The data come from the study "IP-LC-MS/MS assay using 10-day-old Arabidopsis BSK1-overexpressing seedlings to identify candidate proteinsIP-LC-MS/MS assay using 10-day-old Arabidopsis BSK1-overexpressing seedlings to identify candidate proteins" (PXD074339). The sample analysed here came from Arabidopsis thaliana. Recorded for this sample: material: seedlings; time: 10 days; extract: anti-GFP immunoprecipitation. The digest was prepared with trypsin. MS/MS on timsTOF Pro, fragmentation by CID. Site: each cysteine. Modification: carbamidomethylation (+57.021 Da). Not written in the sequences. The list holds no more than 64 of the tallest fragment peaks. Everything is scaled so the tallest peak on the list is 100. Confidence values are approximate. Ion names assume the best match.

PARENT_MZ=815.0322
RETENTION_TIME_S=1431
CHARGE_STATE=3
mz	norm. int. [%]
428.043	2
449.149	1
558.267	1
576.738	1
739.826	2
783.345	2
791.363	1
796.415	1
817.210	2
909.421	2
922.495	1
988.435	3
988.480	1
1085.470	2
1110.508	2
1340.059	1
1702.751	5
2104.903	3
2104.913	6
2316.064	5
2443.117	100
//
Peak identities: y12 2+ (739.826) | y13 2+ +S (783.345) | y14 +H (1702.751) | y16 2+ +CL (988.435) | y17 +E (2104.903) | y20 3+ +GPI (791.363) | b19 2+ (1085.470) | prec (2443.117)
Likeliest peptide: AGPIECLHSSDDTEEERNEVR (probable, 90%)
Modifications: only the fixed ones
Explained intensity: 81%
Cleavages seen: 7 of 20
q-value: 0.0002
Source protein: Small ribosomal subunit protein uS3m (RPS3, Q95749)
Protein positions: 104-124
Measured neutral mass: 2442.075 Da
Order not fixed by the main ion series: G2-I4, C6-L7, S10-E19, V20-R21